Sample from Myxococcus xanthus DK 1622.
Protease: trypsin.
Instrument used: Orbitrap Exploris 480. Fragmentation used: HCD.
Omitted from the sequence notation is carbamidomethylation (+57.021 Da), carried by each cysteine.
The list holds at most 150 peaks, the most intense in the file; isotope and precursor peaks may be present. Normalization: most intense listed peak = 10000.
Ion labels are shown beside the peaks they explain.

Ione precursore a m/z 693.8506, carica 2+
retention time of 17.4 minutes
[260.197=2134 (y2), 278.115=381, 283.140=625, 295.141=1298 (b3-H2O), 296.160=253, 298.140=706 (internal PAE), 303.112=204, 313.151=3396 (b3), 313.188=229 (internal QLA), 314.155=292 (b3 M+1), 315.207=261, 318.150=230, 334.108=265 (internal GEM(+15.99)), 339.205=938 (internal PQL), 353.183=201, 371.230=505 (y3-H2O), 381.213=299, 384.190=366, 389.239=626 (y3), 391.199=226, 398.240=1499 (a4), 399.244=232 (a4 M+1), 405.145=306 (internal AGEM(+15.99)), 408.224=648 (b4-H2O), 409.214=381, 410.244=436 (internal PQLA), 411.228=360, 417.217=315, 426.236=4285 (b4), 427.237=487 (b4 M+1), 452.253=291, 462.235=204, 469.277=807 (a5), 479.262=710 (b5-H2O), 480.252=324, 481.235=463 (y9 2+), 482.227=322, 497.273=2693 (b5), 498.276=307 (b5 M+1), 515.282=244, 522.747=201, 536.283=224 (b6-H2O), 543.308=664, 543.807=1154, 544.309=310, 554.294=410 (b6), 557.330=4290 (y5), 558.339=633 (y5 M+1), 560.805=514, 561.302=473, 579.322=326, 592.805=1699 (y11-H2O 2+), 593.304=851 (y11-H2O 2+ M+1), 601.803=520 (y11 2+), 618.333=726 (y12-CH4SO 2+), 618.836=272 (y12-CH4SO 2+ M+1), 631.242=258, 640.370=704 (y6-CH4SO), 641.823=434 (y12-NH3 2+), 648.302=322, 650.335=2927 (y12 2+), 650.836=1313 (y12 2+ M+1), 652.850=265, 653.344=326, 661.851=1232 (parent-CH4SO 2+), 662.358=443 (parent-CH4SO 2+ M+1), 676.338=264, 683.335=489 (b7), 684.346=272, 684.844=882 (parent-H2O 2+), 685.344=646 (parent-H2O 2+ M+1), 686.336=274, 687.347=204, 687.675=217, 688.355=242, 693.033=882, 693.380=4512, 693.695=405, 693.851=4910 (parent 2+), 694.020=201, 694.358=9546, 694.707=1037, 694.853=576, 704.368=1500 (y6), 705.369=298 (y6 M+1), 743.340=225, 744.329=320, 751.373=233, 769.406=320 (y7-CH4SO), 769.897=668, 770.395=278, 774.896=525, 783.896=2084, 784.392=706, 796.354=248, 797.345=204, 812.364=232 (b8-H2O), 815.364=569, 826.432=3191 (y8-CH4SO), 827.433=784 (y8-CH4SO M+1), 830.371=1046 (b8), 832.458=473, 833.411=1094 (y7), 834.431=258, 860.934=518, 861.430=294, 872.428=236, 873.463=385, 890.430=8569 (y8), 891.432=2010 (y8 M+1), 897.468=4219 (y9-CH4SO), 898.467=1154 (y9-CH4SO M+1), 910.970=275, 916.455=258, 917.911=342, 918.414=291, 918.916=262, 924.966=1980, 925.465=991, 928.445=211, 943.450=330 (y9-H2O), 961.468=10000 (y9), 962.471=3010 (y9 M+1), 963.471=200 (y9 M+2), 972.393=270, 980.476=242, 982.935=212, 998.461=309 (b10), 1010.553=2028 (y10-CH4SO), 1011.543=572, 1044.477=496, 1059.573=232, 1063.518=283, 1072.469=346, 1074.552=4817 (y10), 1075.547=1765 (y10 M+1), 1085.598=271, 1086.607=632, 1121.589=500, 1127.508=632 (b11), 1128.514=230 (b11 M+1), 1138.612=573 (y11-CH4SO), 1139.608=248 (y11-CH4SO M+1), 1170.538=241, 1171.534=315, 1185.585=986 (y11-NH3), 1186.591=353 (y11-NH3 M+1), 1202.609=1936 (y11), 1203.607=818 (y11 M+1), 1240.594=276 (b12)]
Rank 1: SPQLAGEM(+15.99)PAELK
Reliability: very strong, 99%
PTMs: oxidation on M8 | Formula: C59H99N15O21S | Intensity explained: 68% | Cleavages seen: 11 of 12 | From protein: Phosphoribosyl transferase domain protein (MXAN_1075, Q1DDD8) | Location: 154-166 | Measured neutral mass: 1385.687 Da | Residues whose order the peaks leave open: P9-A10